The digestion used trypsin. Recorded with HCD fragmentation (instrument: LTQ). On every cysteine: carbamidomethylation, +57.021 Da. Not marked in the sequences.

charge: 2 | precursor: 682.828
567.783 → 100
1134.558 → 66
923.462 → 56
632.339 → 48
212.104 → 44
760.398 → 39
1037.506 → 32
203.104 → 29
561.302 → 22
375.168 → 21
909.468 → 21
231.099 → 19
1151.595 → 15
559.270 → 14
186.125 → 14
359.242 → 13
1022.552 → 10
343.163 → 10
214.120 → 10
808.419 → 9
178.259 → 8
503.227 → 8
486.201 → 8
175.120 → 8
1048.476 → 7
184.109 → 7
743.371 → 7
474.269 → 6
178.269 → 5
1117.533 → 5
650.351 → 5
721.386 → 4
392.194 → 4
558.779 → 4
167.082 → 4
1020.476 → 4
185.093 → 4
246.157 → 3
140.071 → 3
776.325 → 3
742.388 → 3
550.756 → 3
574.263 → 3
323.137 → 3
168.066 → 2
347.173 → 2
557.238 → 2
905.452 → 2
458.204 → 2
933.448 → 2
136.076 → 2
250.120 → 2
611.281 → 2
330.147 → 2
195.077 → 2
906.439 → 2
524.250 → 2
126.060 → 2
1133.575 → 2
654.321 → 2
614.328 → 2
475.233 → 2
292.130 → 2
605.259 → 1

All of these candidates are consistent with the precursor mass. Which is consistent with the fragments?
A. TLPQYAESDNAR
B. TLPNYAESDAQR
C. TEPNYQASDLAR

Select C (TEPNYQASDLAR).

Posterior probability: 0.99
Interpreted peaks: 136.076 immonium Y, 175.120 y1, 184.109 internal-PN-CO, 203.104 a2, 212.104 internal-PN, 231.099 b2, 246.157 y2, 292.130 internal-YQ, 359.242 y3, 375.168 internal-PNY, 474.269 y4, 503.227 internal-PNYQ, 558.779 y10-H2O^2, 559.270 y10-NH3^2, 561.302 y5, 567.783 y10^2, 574.263 internal-PNYQA, 605.259 b5, 614.328 y6-H2O, 632.339 y6, 742.388 y7-H2O, 743.371 y7-NH3, 760.398 y7, 905.452 y8-H2O, 906.439 y8-NH3, 923.462 y8, 1020.476 y9-NH3, 1037.506 y9, 1117.533 y10-NH3, 1134.558 y10